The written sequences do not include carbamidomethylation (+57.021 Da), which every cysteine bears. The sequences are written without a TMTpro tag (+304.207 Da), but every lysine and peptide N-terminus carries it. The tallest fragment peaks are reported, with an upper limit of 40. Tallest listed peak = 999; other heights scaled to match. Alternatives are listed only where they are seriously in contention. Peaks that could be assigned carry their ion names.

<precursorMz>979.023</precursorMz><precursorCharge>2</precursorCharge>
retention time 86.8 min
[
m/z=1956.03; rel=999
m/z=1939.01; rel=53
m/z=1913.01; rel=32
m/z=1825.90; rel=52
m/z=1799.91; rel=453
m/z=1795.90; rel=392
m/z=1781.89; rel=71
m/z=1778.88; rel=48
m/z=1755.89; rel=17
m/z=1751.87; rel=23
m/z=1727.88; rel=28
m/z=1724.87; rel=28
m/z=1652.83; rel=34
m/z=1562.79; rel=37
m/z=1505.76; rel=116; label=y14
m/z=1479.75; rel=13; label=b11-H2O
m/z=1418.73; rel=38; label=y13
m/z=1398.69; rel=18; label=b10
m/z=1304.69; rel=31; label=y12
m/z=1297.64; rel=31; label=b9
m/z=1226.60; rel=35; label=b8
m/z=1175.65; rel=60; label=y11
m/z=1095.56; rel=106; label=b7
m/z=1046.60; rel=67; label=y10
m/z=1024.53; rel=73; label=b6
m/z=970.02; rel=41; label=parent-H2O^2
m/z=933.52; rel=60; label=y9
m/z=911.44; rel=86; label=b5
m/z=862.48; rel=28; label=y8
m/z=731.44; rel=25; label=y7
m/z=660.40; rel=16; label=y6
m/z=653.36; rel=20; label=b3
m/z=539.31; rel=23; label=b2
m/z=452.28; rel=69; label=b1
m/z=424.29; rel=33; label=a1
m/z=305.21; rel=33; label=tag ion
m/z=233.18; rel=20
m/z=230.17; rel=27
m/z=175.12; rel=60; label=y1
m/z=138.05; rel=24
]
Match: FSNEEIAMATVTALR (secure)
Intensity explained: 32% | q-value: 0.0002 | Measured neutral mass: 1956.031 Da | Order not fixed by the main ion series: V11-L14

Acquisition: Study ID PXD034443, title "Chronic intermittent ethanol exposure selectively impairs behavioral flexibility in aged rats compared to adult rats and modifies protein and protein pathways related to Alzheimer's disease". This one is from Rattus norvegicus. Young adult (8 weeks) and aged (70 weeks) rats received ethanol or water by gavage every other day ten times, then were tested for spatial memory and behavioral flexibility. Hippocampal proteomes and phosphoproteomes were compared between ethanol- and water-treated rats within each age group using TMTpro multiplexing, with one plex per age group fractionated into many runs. Conditions of this sample: material: hippocampus; time: aged (70 weeks old at start); tmt mix: ethanol gavage and water gavage rats; fraction: 6. The proteins underwent trypsin digestion. The spectra were recorded on Q Exactive HF.